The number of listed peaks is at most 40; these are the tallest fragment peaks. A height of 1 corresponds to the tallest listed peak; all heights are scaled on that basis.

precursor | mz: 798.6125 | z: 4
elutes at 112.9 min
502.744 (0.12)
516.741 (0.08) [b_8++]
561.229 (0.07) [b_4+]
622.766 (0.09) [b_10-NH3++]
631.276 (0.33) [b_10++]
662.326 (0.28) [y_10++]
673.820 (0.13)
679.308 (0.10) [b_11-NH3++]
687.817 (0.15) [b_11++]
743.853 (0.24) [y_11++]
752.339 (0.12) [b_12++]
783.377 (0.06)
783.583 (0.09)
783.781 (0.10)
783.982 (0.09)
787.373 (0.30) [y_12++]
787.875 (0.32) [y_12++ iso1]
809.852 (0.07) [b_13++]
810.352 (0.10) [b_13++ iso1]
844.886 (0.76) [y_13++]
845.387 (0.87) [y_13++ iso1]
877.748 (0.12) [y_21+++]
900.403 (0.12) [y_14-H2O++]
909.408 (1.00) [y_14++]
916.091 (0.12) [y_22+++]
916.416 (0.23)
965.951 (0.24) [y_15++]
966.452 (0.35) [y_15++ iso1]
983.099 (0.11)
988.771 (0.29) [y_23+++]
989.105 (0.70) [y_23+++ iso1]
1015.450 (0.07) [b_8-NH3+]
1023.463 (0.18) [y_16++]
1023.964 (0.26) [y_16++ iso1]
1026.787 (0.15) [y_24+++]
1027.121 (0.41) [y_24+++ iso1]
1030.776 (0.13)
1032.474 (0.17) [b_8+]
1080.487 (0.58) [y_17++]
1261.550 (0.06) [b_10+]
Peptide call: LNW(diox)DDRTVNDLEDSYGQQWTYEQRK, 0.80
Observed mass: 3190.421 Da

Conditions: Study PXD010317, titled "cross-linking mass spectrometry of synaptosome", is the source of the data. Material from Mus musculus was analysed. Sample details: run type: fraction series; strain: C57BL/6; material: hippocampus; extract: synaptosome fraction; treatment: DSSO cross-linking; fraction: SCX fraction 18. enzyme=trypsin. The measurements used LTQ Orbitrap Elite as the mass spectrometer and CID for fragmentation.